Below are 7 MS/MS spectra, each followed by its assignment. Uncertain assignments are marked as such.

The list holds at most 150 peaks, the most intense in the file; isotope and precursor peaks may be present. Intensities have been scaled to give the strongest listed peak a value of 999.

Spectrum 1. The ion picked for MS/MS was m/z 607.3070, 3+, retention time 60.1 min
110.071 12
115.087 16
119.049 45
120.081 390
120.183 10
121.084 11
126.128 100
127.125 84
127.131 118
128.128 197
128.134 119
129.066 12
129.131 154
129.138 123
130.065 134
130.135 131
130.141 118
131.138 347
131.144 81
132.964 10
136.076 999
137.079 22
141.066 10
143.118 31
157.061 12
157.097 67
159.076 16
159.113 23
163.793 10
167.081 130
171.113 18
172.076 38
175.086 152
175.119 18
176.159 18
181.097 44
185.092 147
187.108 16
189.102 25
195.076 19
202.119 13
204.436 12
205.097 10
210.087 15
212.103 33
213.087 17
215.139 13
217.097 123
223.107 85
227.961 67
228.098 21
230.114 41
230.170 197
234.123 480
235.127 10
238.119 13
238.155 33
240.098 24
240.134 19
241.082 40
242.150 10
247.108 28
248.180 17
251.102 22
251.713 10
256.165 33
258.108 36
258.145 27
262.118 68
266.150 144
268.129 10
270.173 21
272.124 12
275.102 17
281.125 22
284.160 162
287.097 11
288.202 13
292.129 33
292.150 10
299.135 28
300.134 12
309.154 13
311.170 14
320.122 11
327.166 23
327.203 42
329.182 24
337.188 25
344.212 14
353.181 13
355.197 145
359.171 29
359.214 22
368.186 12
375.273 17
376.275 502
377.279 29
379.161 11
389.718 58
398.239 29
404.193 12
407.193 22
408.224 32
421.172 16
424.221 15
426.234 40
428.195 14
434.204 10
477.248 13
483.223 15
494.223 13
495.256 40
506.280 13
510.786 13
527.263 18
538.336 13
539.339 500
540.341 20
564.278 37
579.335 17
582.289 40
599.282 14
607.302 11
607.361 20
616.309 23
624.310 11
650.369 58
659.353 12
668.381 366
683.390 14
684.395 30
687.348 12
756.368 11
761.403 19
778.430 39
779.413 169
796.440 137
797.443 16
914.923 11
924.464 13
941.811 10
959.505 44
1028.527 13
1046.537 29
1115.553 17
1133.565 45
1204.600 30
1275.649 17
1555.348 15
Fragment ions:
| m/z | ion |
|---|---|
| 376.28 | y1 +K[TMT6plex] |
| 539.34 | y2 +Y |
| 270.17 | y2++ |
| 668.38 | y3 +E |
| 796.44 | y4 +Q |
| 959.51 | y5 +Y |
| 1046.54 | y6 +S |
| 1133.57 | y7 +S |
| 1204.60 | y8 +A |
| 1275.65 | y9 +A |
| 262.12 | b2 +NF |
| 359.17 | b3 +P |
| 616.31 | b6 +SVA |
| 687.35 | b7 +A |
| 650.37 | y3-H2O |
| 778.43 | y4-H2O |
| 779.41 | y4-NH3 |
| 389.72 | y4-H2O++ |
| 1028.53 | y6-H2O |
| 1115.55 | y7-H2O |
| 428.20 | b4-H2O |
| 527.26 | b5-H2O |
| 599.28 | b6-NH3 |
| 756.37 | b8-H2O |
| 234.12 | a2 |
| 659.35 | a7 |
| 607.30 | precursor+++ |
| 141.07 | int(AS-H2O) |
| 143.12 | int(VA-CO) |
| 157.10 | int(PS-CO) |
| 159.08 | int(AS) |
| 159.11 | int(SV-CO) |
| 167.08 | int(PS-H2O) |
| 171.11 | int(VA) |
| 185.09 | int(PS) |
| 187.11 | int(SV) |
| 212.10 | int(AAS-H2O) |
| 223.11 | int(SY-CO) |
| 230.11 | int(AAS) |
| 240.10 | int(QE-H2O) |
| 240.13 | int(SVA-H2O) |
| 242.15 | int(VAA) |
| 251.10 | int(SY) |
| 258.11 | int(QE) |
| 258.15 | int(SVA) |
| 266.15 | int(PSV-H2O) |
| 284.16 | int(PSV) |
| 292.13 | int(YQ) |
| 329.18 | int(SVAA) |
| 355.20 | int(PSVA) |
| 379.16 | int(SYQ) |
| 421.17 | int(YQE) |
| 426.23 | int(PSVAA) |
| 120.08 | imm F |
| 136.08 | imm Y |
| 230.17 | whole tag |
| 126.13 | tag reporter |
| 127.13 | tag reporter |
| 127.13 | tag reporter |
| 128.13 | tag reporter |
| 128.13 | tag reporter |
| 129.13 | tag reporter |
| 129.14 | tag reporter |
| 130.14 | tag reporter |
| 130.14 | tag reporter |
| 131.14 | tag reporter |
| 131.14 | tag reporter |
| 121.08 | imm F 13C |
| 137.08 | imm Y 13C |
| 235.13 | a2 13C |
| 377.28 | y1 13C |
| 540.34 | y2 13C |
| 797.44 | y4 13C |
Proposed peptides:
#1 NFPSVAASSYQEYK[TMT6plex] (99%)
PTMs: a TMT 6/10/11-plex tag on K14
Observed mass: 1818.899 Da

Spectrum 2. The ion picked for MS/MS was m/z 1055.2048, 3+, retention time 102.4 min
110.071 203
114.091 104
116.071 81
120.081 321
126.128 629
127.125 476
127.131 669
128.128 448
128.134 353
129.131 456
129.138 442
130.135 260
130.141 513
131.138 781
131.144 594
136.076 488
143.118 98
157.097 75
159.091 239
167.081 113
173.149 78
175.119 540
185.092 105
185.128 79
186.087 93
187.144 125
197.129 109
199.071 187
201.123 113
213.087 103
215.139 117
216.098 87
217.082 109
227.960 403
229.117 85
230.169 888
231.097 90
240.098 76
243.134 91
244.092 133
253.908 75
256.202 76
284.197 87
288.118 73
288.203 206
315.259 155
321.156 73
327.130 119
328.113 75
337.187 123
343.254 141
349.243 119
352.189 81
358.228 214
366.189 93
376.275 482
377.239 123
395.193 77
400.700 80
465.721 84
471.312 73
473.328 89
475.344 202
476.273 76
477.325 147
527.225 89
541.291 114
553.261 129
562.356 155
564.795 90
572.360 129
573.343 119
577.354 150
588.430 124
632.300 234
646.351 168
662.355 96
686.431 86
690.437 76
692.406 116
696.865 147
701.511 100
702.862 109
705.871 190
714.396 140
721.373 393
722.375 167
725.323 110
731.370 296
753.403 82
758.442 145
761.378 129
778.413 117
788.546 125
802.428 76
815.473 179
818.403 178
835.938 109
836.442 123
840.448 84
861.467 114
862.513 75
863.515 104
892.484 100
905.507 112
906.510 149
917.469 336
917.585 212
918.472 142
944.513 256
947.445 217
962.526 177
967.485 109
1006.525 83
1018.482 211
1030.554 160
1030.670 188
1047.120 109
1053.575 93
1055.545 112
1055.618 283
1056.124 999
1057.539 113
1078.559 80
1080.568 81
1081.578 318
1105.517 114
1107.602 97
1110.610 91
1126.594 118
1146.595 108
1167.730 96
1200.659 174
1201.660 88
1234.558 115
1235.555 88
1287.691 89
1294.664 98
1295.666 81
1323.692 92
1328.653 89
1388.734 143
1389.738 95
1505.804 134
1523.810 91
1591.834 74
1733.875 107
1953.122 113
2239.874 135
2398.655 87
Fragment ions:
| m/z | ion |
|---|---|
| 175.12 | y1 +R |
| 692.41 | y5 |
| 862.51 | y7 +GL |
| 1107.60 | y9 +NM |
| 358.23 | b1 +[TMT6plex]-Q |
| 471.31 | b2 +L |
| 572.36 | b3 +T |
| 758.44 | b4 +W |
| 905.51 | b5 +F |
| 962.53 | b6 +G |
| 321.16 | y2-NH3 |
| 1388.73 | y12-H2O |
| 944.51 | b6-H2O |
| 120.08 | imm F |
| 136.08 | imm Y |
| 159.09 | imm W |
| 230.17 | whole tag |
| 126.13 | tag reporter |
| 127.13 | tag reporter |
| 127.13 | tag reporter |
| 128.13 | tag reporter |
| 128.13 | tag reporter |
| 129.13 | tag reporter |
| 129.14 | tag reporter |
| 130.14 | tag reporter |
| 130.14 | tag reporter |
| 131.14 | tag reporter |
| 131.14 | tag reporter |
| 863.52 | y7 13C |
| 906.51 | b5 13C |
| 1389.74 | y12-H2O 13C |
Proposed peptides:
#1 [TMT6plex]-QLTWFGYSDTGSPSIADNMGLLQLYR picked at isotope +1 (65%)
Observed mass: 3162.593 Da (M+1 peak)

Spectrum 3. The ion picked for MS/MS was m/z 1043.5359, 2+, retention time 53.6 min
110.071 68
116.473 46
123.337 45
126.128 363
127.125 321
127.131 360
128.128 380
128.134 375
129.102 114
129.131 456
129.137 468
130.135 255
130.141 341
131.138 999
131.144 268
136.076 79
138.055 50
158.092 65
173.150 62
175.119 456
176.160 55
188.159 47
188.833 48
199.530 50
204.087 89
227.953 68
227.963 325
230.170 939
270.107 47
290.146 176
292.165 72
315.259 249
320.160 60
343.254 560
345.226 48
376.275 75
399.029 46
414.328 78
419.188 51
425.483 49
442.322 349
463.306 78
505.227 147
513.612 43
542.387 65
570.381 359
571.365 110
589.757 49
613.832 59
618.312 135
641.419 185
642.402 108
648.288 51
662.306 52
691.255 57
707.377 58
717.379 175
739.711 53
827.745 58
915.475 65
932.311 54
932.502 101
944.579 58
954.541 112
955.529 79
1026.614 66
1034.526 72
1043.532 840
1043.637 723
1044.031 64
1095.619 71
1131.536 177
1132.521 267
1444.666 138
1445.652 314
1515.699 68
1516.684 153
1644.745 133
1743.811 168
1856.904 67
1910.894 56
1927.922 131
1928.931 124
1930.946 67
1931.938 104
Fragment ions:
| m/z | ion |
|---|---|
| 175.12 | y1 +R |
| 290.15 | y2 +D |
| 419.19 | y3 +Q[Deamidated] |
| 1132.52 | y10 |
| 1445.65 | y13 +PTD |
| 1516.68 | y14 +A |
| 1644.75 | y15 +Q |
| 1743.81 | y16 +V |
| 343.25 | b1 +[TMT6plex]-L |
| 442.32 | b2 +V |
| 570.38 | b3 +Q |
| 641.42 | b4 +A |
| 954.54 | b7 +PTD |
| 158.09 | y1-NH3 |
| 315.26 | a1 |
| 414.33 | a2 |
| 542.39 | a3 |
| 1034.53 | precursor-H2O++ |
| 1043.53 | precursor++ |
| 230.17 | whole tag |
| 126.13 | tag reporter |
| 127.13 | tag reporter |
| 127.13 | tag reporter |
| 128.13 | tag reporter |
| 128.13 | tag reporter |
| 129.13 | tag reporter |
| 129.14 | tag reporter |
| 130.14 | tag reporter |
| 130.14 | tag reporter |
| 131.14 | tag reporter |
| 131.14 | tag reporter |
| 1044.03 | precursor++ 13C |
Proposed peptides:
#1 [TMT6plex]-LVQAPTDSQGENVVQ[Deamidated]DR (95%)
PTMs: a TMT 6/10/11-plex tag on the N-terminus and deamidation on Q15
From protein: Kinesin-like protein (pav, Q8SXT9)
Observed mass: 2085.057 Da

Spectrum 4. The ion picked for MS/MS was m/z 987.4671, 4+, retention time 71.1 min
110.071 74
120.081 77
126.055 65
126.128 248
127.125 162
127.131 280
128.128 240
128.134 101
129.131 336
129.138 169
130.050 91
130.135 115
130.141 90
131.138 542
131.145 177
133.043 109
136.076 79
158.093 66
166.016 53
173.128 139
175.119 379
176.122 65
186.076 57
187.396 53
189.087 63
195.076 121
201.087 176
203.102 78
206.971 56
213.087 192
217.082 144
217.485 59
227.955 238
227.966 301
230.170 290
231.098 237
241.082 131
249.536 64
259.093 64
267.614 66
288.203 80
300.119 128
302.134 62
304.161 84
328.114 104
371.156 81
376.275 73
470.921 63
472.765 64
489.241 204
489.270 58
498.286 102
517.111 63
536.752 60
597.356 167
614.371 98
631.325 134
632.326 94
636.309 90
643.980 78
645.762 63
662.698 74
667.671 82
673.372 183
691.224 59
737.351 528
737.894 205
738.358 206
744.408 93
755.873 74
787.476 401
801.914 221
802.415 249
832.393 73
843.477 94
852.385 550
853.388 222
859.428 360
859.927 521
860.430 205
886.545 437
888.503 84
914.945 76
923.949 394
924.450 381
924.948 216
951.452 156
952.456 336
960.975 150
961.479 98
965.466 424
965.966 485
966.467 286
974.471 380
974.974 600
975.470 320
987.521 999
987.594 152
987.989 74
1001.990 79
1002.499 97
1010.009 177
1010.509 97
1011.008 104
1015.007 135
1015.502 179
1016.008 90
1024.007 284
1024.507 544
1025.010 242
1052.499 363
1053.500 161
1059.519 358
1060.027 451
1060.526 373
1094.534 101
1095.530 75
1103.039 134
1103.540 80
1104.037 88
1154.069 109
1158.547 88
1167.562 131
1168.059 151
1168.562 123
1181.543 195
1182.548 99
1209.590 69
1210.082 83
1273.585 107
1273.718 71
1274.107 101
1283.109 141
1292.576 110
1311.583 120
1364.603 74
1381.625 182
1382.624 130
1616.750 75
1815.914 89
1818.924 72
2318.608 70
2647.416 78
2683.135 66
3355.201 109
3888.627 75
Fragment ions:
| m/z | ion |
|---|---|
| 175.12 | y1 +R |
| 304.16 | y2 +E |
| 489.24 | y4 +GQ |
| 636.31 | y5 +F |
| 737.35 | y6 +T |
| 852.39 | y7 +D |
| 951.45 | y8 +V |
| 1052.50 | y9 +T |
| 1181.54 | y10 +E |
| 1381.63 | y12 +AE |
| 498.29 | b3 +[TMT6plex]-GPN |
| 597.36 | b4 +V |
| 801.91 | b10++ |
| 859.43 | b11++ +D |
| 923.95 | b12++ +E |
| 974.47 | b13++ +T |
| 1024.01 | b14++ +V |
| 1059.52 | b15++ +A |
| 1103.04 | b16++ +S |
| 1167.56 | b17++ +E |
| 158.09 | y1-NH3 |
| 1292.58 | y11-H2O |
| 1364.60 | y12-NH3 |
| 914.95 | b12-H2O++ |
| 965.47 | b13-H2O++ |
| 1015.01 | b14-H2O++ |
| 1094.53 | b16-NH3++ |
| 1158.55 | b17-H2O++ |
| 189.09 | int(SE-CO) |
| 201.09 | int(EA) |
| 203.10 | int(TE-CO) |
| 213.09 | int(TE-H2O) |
| 217.08 | int(SE) |
| 231.10 | int(TE) |
| 241.08 | int(EE-H2O) |
| 259.09 | int(EE) |
| 302.13 | int(TEA) |
| 120.08 | imm F |
| 133.04 | imm C(cam) |
| 230.17 | whole tag |
| 126.13 | tag reporter |
| 127.13 | tag reporter |
| 127.13 | tag reporter |
| 128.13 | tag reporter |
| 128.13 | tag reporter |
| 129.13 | tag reporter |
| 129.14 | tag reporter |
| 130.14 | tag reporter |
| 130.14 | tag reporter |
| 131.14 | tag reporter |
| 131.15 | tag reporter |
| 176.12 | y1 13C |
| 738.36 | y6 13C |
| 802.42 | b10++ 13C |
| 853.39 | y7 13C |
| 859.93 | b11++ 13C |
| 860.43 | b11++ 13C2 |
| 924.45 | b12++ 13C |
| 924.95 | b12++ 13C2 |
| 952.46 | y8 13C |
| 965.97 | b13-H2O++ 13C |
| 966.47 | b13-H2O++ 13C2 |
| 974.97 | b13++ 13C |
| 975.47 | b13++ 13C2 |
| 1015.50 | b14-H2O++ 13C |
| 1016.01 | b14-H2O++ 13C2 |
| 1024.51 | b14++ 13C |
| 1025.01 | b14++ 13C2 |
| 1053.50 | y9 13C |
| 1060.03 | b15++ 13C |
| 1060.53 | b15++ 13C2 |
| 1103.54 | b16++ 13C |
| 1104.04 | b16++ 13C2 |
| 1168.06 | b17++ 13C |
| 1168.56 | b17++ 13C2 |
| 1182.55 | y10 13C |
| 1382.62 | y12 13C |
Proposed peptides:
#1 [TMT6plex]-GPNVC[Carbamidomethyl]TEK[TMT6plex]EEDETVASETEAEETVDTFGQER picked at isotope +2 (99%)
PTMs: a TMT 6/10/11-plex tag on the N-terminus, carbamidomethylation on C5 and a TMT 6/10/11-plex tag on K8
Observed mass: 3945.839 Da (M+2 peak)

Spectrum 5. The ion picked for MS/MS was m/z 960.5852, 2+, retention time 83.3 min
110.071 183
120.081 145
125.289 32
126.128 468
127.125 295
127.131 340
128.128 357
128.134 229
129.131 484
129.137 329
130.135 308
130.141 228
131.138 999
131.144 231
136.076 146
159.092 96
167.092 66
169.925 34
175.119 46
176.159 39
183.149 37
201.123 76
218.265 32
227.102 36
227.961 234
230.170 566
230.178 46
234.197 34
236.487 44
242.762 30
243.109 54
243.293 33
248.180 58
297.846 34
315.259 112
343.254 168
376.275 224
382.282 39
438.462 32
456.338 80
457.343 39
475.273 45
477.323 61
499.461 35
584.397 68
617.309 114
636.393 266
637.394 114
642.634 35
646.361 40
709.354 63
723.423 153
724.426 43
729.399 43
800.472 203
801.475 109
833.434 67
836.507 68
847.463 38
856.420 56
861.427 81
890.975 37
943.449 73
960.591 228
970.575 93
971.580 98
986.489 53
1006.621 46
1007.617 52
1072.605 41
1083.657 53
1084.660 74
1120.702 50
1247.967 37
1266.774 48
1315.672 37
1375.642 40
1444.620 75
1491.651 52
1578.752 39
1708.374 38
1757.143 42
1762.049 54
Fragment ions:
| m/z | ion |
|---|---|
| 376.28 | y1 +K[TMT6plex] |
| 636.39 | y3 +PY |
| 723.42 | y4 +S |
| 836.51 | y5 +I |
| 1006.62 | y7 +GI |
| 343.25 | b1 +[TMT6plex]-L |
| 456.34 | b2 +L |
| 584.40 | b3 +Q |
| 800.47 | b5 +TD |
| 970.58 | b7 +IG |
| 1083.66 | b8 +I |
| 315.26 | a1 |
| 136.08 | imm Y |
| 230.17 | whole tag |
| 126.13 | tag reporter |
| 127.13 | tag reporter |
| 127.13 | tag reporter |
| 128.13 | tag reporter |
| 128.13 | tag reporter |
| 129.13 | tag reporter |
| 129.14 | tag reporter |
| 130.14 | tag reporter |
| 130.14 | tag reporter |
| 131.14 | tag reporter |
| 131.14 | tag reporter |
| 457.34 | b2 13C |
| 637.39 | y3 13C |
| 724.43 | y4 13C |
| 801.48 | b5 13C |
| 971.58 | b7 13C |
| 1007.62 | y7 13C |
| 1084.66 | b8 13C |
Proposed peptides:
#1 [TMT6plex]-LLQTDIGIISPYK[TMT6plex] picked at isotope +1 (99%)
PTMs: a TMT 6/10/11-plex tag on the N-terminus and a TMT 6/10/11-plex tag on K13
Observed mass: 1919.156 Da (M+1 peak)

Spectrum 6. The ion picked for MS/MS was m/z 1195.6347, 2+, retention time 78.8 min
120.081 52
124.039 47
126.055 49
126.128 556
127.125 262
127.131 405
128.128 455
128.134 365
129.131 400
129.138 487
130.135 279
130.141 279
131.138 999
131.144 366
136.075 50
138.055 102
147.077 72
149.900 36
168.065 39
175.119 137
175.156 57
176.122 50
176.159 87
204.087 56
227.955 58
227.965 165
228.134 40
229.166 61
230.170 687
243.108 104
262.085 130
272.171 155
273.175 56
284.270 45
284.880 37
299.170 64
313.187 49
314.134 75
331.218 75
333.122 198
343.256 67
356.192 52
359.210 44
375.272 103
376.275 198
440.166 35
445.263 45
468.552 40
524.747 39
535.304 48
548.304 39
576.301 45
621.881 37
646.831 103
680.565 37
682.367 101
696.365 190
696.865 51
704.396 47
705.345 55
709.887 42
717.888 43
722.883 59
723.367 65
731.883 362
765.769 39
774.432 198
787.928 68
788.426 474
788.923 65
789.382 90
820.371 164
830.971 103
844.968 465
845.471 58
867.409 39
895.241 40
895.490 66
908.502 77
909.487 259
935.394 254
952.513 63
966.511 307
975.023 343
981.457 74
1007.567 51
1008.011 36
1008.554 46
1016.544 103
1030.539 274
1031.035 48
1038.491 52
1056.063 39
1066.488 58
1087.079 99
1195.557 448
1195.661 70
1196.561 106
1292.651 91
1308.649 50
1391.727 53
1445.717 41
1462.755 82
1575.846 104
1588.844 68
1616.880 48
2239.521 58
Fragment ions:
| m/z | ion |
|---|---|
| 147.08 | y1 +Q |
| 331.22 | b1 +[TMT6plex]-T |
| 445.26 | b2 +N |
| 576.30 | b3 +M |
| 705.35 | b4 +E |
| 820.37 | b5 +D |
| 935.39 | b6 +D |
| 1292.65 | b7 +K[TMT6plex] |
| 1391.73 | b8 +V |
| 696.37 | b8++ |
| 1462.76 | b9 +A |
| 731.88 | b9++ |
| 1575.85 | b10 +L |
| 788.43 | b10++ |
| 844.97 | b11++ +L |
| 909.49 | b12++ +E |
| 966.51 | b13++ +N |
| 1030.54 | b14++ +Q |
| 1087.08 | b15++ +L |
| 313.19 | y3-H2O |
| 722.88 | b9-H2O++ |
| 723.37 | b9-NH3++ |
| 548.30 | a3 |
| 243.11 | int(NQ) |
| 356.19 | int(NQL) |
| 230.17 | whole tag |
| 126.13 | tag reporter |
| 127.13 | tag reporter |
| 127.13 | tag reporter |
| 128.13 | tag reporter |
| 128.13 | tag reporter |
| 129.13 | tag reporter |
| 129.14 | tag reporter |
| 130.14 | tag reporter |
| 130.14 | tag reporter |
| 131.14 | tag reporter |
| 131.14 | tag reporter |
| 696.87 | b8++ 13C |
| 788.92 | b10++ 13C |
| 845.47 | b11++ 13C |
| 1031.04 | b14++ 13C |
Proposed peptides:
#1 [TMT6plex]-TNMEDDK[TMT6plex]VALLENQLAQ (99%)
PTMs: a TMT 6/10/11-plex tag on the N-terminus and a TMT 6/10/11-plex tag on K7
Observed mass: 2389.255 Da

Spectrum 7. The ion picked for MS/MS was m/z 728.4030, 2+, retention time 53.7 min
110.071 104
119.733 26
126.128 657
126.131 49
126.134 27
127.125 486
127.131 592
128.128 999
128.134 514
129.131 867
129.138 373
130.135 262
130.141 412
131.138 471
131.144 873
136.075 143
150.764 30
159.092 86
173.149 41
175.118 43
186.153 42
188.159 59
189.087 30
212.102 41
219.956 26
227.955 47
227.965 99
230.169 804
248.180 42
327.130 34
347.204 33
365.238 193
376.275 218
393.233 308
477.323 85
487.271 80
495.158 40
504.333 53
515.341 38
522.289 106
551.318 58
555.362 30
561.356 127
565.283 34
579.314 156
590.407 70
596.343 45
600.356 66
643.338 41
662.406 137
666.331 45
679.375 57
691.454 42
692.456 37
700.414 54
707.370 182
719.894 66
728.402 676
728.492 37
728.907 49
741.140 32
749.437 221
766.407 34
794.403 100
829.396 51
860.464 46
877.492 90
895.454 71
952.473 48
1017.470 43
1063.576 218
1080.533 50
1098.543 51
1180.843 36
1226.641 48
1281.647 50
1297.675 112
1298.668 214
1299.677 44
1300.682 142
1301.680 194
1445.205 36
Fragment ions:
| m/z | ion |
|---|---|
| 376.28 | y1 +K[TMT6plex] |
| 504.33 | y2 +Q |
| 561.36 | y3 +G |
| 662.41 | y4 +T |
| 749.44 | y5 +S |
| 877.49 | y6 +Q |
| 1063.58 | y7 +W |
| 393.23 | b1 +[TMT6plex]-Y |
| 579.31 | b2 +W |
| 707.37 | b3 +Q |
| 794.40 | b4 +S |
| 895.45 | b5 +T |
| 952.47 | b6 +G |
| 1080.53 | b7 +Q |
| 860.46 | y6-NH3 |
| 365.24 | a1 |
| 551.32 | a2 |
| 679.38 | a3 |
| 766.41 | a4 |
| 719.89 | precursor-NH3++ |
| 728.40 | precursor++ |
| 189.09 | int(ST) |
| 136.08 | imm Y |
| 159.09 | imm W |
| 230.17 | whole tag |
| 126.13 | tag reporter |
| 126.13 | tag reporter |
| 126.13 | tag reporter |
| 127.13 | tag reporter |
| 127.13 | tag reporter |
| 128.13 | tag reporter |
| 128.13 | tag reporter |
| 129.13 | tag reporter |
| 129.14 | tag reporter |
| 130.14 | tag reporter |
| 130.14 | tag reporter |
| 131.14 | tag reporter |
| 131.14 | tag reporter |
| 728.91 | precursor++ 13C |
Proposed peptides:
#1 [TMT6plex]-YWQSTGQK[TMT6plex] (99%)
PTMs: a TMT 6/10/11-plex tag on the N-terminus and a TMT 6/10/11-plex tag on K8
Observed mass: 1454.791 Da

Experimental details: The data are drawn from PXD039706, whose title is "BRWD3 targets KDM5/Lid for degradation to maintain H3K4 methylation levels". The material is from Drosophila melanogaster. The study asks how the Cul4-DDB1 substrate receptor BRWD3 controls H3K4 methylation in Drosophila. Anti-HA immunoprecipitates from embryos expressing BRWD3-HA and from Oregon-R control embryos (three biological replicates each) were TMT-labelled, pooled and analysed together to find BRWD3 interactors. Sample conditions: material: embryos; time: 18-24 h after egg laying; extract: anti-HA immunoprecipitation; mixed conditions: BRWD3-HA IP and Oregon-R control IP, 3 replicates each. Cleaved with trypsin. Peptides were fragmented with HCD and the spectra were recorded on Orbitrap Fusion.